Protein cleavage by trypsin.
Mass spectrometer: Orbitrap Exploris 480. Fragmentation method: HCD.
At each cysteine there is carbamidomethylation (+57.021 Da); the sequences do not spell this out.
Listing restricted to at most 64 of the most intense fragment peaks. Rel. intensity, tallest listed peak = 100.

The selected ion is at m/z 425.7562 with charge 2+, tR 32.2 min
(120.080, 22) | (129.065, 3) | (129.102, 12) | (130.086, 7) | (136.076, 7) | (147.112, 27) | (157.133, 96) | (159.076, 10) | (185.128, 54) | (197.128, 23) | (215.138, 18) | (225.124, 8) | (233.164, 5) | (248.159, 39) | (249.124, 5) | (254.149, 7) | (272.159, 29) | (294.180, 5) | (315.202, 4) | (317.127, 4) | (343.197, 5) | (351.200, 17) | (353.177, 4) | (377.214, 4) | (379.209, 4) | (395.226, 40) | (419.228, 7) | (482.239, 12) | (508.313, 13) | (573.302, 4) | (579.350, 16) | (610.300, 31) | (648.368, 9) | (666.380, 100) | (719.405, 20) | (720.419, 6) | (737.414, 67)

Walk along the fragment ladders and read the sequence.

Precursor record: m/z 425.7562 | charge 2+ | neutral mass 849.498 Da.

y ladder as read from the C-terminus, with water plus a proton (19.018) as the base:
y1 147.112: +128.094 = K
y2 248.159: +101.047 = T
y3 395.226: +147.067 = F
y4 508.313: +113.087 = L/I
y5 579.350: +71.037 = A
y6 666.380: +87.030 = S
y7 737.414: +71.034 = A
Difference between MH+ and the last y ion: 113.09 = L/I

b series, reading in from the N-terminus, initial value a proton (1.007):
b2 185.128: +184.121 = a gap that could be A + L/I
b3 272.159: +87.031 = S
b4 343.197: +71.038 = A

The matched sequence, LASALFTK, has a theoretical mass of 849.496 Da. These steps cannot tell L from I.

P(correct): 99%
Assigned peaks:
120.080 → imm F
129.102 → y1-H2O
130.086 → y1-NH3
147.112 → y1
157.133 → a2
159.076 → int AS
185.128 → b2
248.159 → y2
249.124 → int FT
254.149 → b3-H2O
272.159 → b3
315.202 → a4
343.197 → b4
377.214 → y3-H2O
395.226 → y3
419.228 → int SALF
508.313 → y4
579.350 → y5
648.368 → y6-H2O
666.380 → y6
719.405 → y7-H2O
737.414 → y7